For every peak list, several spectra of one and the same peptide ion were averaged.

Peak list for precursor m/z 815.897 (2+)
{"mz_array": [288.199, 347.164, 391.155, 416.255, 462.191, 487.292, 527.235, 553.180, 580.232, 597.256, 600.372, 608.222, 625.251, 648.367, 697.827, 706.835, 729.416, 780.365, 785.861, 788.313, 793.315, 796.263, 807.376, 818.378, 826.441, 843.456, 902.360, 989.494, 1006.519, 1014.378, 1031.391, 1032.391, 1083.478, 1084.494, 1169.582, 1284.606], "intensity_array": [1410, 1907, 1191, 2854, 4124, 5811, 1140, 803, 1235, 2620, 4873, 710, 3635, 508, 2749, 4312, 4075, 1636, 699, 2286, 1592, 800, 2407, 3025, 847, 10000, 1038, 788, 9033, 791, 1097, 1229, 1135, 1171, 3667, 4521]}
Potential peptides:
* AFQDYYNELAQLR - almost certain
PTMs: none; Elemental formula: C74H107N19O23; Monoisotopic mass: 1629.7787 Da; Bond coverage: 11 of 12; Residues the ladder does not order: L12-R13
Peaks accounted for: y2 = 288.20, b3 = 347.16, internal FQD = 391.16, y3 = 416.26, b4 = 462.19, y4 = 487.29, a5 = 597.26, y5 = 600.37, b5-NH3 = 608.22, b5 = 625.25, y11-H2O^2 = 697.83, y11^2 = 706.84, y6 = 729.42, y12^2 = 780.37, b6 = 788.31, precursor-NH3^2 = 807.38, y7 = 843.46, b7 = 902.36, y8-NH3 = 989.49, y8 = 1006.52, b8-NH3 = 1014.38, b8 = 1031.39, b8 iso1 = 1032.39, y9 = 1169.58, y10 = 1284.61

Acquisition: Sample origin: Zea mays. Fragmentation technique: CID.